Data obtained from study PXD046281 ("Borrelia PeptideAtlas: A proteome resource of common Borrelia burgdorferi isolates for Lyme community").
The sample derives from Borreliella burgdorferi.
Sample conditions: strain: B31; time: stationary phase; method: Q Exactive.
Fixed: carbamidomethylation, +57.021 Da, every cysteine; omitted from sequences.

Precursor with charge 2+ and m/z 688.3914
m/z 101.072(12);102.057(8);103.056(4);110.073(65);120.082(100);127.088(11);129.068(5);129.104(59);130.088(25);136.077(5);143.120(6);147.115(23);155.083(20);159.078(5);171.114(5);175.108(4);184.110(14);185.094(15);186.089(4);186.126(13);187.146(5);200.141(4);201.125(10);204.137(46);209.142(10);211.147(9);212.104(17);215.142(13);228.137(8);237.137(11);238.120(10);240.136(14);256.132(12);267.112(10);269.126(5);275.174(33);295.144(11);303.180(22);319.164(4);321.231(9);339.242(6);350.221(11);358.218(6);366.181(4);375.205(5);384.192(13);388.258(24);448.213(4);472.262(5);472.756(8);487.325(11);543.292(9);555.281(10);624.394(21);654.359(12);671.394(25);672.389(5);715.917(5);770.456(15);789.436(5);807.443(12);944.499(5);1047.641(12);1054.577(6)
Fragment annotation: 101.072 [imm Q], 110.073 [imm H], 129.104 [y1-H2O], 130.088 [y1-NH3], 147.115 [y1], 186.126 [y2-H2O], 204.137 [y2], 212.104 [int(GGP)], 275.174 [y3], 350.221 [int(LVH)], 388.258 [y4], 487.325 [y5], 624.394 [y6], 1047.641 [y11]
Match: (ac)-GTQGGPLVHVIAGK
Conf.: near certain
Not ruled out: none found
PTMs: acetylation on the N-terminus | Chemical formula: C61H102N18O18 | Theoretical neutral mass: 1374.7619 Da | Intensity explained: 41% | Cleavages seen: 7 of 13